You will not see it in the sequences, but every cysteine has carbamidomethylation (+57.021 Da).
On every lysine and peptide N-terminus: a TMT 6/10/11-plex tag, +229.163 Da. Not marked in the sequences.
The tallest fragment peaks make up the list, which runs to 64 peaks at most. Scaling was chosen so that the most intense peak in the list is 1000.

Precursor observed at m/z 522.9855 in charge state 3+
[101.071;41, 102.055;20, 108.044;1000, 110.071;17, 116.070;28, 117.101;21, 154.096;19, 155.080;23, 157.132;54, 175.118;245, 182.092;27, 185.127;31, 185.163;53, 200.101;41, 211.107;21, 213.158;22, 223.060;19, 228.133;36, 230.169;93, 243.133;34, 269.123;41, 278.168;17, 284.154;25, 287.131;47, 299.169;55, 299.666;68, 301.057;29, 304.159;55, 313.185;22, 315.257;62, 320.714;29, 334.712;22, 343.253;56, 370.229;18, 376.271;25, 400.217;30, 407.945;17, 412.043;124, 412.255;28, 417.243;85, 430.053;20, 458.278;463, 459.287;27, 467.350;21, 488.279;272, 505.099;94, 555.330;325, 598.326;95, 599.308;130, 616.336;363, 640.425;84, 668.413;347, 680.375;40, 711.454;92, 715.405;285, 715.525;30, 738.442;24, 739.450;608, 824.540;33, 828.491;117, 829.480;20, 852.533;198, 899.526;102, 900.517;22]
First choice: IDPLALVQAIER - 99%
Modifications: only the fixed ones; Formula: C68[13C]4H124N17[15N]O20; Theoretical neutral mass: 1565.9344 Da; Precursor mass error: +0.2 ppm; Share of listed intensity explained: 71%; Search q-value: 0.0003; Order taken from the database: none
Assigned peaks:
m/z 175.118: y1
m/z 304.159: y2
m/z 417.243: y3
m/z 488.279: y4
m/z 616.336: y5
m/z 715.405: y6
m/z 828.491: y7
m/z 899.526: y8
m/z 343.253: b1
m/z 458.278: b2
m/z 555.330: b3
m/z 668.413: b4
m/z 739.450: b5
m/z 852.533: b6
m/z 287.131: y2-NH3
m/z 400.217: y3-NH3
m/z 598.326: y5-H2O
m/z 599.308: y5-NH3
m/z 299.666: y5-H2O++
m/z 315.257: a1
m/z 711.454: a5
m/z 824.540: a6
m/z 157.132: internal LA-CO
m/z 185.127: internal LA
m/z 185.163: internal LV-CO
m/z 200.101: internal QA
m/z 213.158: internal LV
m/z 228.133: internal VQ
m/z 243.133: internal IE
m/z 299.169: internal VQA
m/z 313.185: internal QAI
m/z 412.255: internal ALVQ
m/z 101.071: immonium Q
m/z 102.055: immonium E
m/z 230.169: intact tag

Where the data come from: Taxonomy: Gallus gallus. Experimental condition: strain: specific-pathogen-free chicken; material: bursa of Fabricius; fraction: 8. The digesting enzyme was trypsin. Instrument used: Q Exactive Plus. Fragmentation used: HCD.